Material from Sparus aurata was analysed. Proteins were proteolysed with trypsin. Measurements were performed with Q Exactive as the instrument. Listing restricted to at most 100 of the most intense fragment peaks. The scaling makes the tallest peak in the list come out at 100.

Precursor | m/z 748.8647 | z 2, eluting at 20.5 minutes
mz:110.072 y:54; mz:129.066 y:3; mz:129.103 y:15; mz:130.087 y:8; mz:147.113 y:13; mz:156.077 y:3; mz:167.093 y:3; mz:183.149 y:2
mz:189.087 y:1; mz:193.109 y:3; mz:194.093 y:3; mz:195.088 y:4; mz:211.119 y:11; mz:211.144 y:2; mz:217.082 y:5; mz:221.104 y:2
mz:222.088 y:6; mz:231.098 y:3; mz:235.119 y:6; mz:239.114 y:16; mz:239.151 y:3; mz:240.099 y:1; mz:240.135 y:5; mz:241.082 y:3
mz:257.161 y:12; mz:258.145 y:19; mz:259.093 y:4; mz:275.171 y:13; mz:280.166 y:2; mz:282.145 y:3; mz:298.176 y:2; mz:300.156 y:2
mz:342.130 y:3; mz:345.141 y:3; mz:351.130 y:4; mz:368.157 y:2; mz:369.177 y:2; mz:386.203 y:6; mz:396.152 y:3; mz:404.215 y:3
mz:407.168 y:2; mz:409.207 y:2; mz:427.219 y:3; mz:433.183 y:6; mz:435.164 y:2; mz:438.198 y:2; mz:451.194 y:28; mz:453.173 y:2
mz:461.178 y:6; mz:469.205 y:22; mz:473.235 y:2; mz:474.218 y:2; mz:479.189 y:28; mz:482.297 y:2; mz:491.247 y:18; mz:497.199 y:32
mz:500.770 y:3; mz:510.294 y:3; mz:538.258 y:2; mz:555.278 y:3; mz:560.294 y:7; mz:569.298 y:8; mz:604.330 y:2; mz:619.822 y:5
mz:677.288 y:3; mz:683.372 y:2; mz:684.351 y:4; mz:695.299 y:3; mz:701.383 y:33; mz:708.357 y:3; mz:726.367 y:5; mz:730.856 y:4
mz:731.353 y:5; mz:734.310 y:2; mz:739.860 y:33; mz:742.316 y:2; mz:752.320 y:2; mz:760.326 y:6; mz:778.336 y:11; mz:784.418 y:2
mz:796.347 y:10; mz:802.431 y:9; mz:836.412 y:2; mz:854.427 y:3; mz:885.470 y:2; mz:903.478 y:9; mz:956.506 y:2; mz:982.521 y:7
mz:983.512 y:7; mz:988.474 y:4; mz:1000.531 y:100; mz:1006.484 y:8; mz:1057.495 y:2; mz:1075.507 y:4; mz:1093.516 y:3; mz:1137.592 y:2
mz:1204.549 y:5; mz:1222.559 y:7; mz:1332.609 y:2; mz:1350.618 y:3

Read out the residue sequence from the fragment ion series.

The neutral mass calculated from the precursor m/z 748.8647 and charge 2+ is 1495.715 Da.

Series: y; read from: C-terminus; start: water plus a proton (19.018):
y1 147.113: +128.095 = K
y2 275.171: +128.058 = Q
y3 404.215: +129.044 = E
y4 491.247: +87.032 = S
y5 604.330: +113.083 = L/I
y6 701.383: +97.053 = P
y7 802.431: +101.048 = T
y8 903.478: +101.047 = T
y9 1000.531: +97.053 = P
y10 1137.592: +137.061 = H
Delta (MH+ - last y): 359.13 = an unresolved gap

Take a proton (1.007) as the start and read the b series from the N-terminus:
b2 259.093: +258.086 = tentatively E + E
b4 497.199: +238.106 = a gap consistent with H + T
b6 695.299: +198.100 = a gap consistent with P + T
b7 796.347: +101.048 = T
b9 1006.484: +210.137 = a gap consistent with L/I + P
b10 1093.516: +87.032 = S
b11 1222.559: +129.043 = E
b12 1350.618: +128.059 = Q
Delta (MH+ - H2O - last b): 128.09 = K

Joining the ladders at b 259.093 and y 1137.592: 101.04 = T

These steps get as far as [gap 258.086]THPTTPLSEQK, leaving the gaps open. Any L could be I.

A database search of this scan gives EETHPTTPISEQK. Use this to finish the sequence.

The gap of 258.086 is EE, calculated 258.085.
The peptide's calculated mass is 1495.715 Da.

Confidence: very strong, 99%
Fragment ions: 110.072 imm(H), 129.103 y1-H2O, 130.087 y1-NH3, 147.113 y1, 183.149 int(PI-CO), 189.087 int(SE-CO), 211.119 int(TH-CO), 211.144 int(PI), 217.082 int(SE), 221.104 int(TH-H2O), 231.098 a2, 235.119 int(HP), 239.114 int(TH), 241.082 b2-H2O, 257.161 y2-H2O, 258.145 y2-NH3, 259.093 b2, 275.171 y2, 280.166 int(PIS-H2O), 282.145 int(PTT-H2O), 298.176 int(PIS), 300.156 int(PTT), 342.130 b3-H2O, 345.141 int(SEQ), 368.157 int(ETH), 386.203 y3-H2O, 404.215 y3, 427.219 int(PISE), 438.198 b8-H2O++, 469.205 a4, 473.235 y4-H2O, 474.218 y4-NH3, 479.189 b4-H2O, 491.247 y4, 497.199 b4, 500.770 y9++, 510.294 int(PTTPI), 538.258 b10-H2O++, 555.278 int(PISEQ), 560.294 y10-H2O++, 569.298 y10++, 604.330 y5, 619.822 y11++, 677.288 b6-H2O, 683.372 y6-H2O, 684.351 y12++, 695.299 b6, 701.383 y6, 739.860 precursor-H2O++, 778.336 b7-H2O, 784.418 y7-H2O, 796.347 b7, 802.431 y7, 885.470 y8-H2O, 903.478 y8, 982.521 y9-H2O, 983.512 y9-NH3, 988.474 b9-H2O, 1000.531 y9, 1006.484 b9, 1075.507 b10-H2O, 1093.516 b10, 1137.592 y10, 1204.549 b11-H2O, 1222.559 b11, 1332.609 b12-H2O, 1350.618 b12